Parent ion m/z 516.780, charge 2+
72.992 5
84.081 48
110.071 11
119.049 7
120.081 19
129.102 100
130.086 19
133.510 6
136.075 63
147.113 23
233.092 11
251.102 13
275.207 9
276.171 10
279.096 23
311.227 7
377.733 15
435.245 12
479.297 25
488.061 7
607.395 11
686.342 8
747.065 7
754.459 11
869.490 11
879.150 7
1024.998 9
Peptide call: YDFKGFKK - 99%
Modified residues: none; Molecular formula: C51H73N11O12; Explained intensity: 83%; Neutral mass: 1031.545 Da
Labelled peaks: 129.10 [y1-H2O], 136.08 [immonium Y], 84.08 [immonium K-NH3], 479.30 [y4], 147.11 [y1], 279.10 [b2], 130.09 [y1-NH3], 120.08 [immonium F], 377.73 [y6(2+)], 251.10 [a2], 435.25 [y7(2+)], 607.40 [y5], 869.49 [y7], 754.46 [y6], 276.17 [internal FK], 275.21 [y2]

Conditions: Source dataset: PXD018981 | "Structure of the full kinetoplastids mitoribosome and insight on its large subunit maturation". The study's record names Leishmania tarentolae and Trypanosoma cruzi cruzi. The sample was digested using trypsin. Mass spectrometer used: Q Exactive.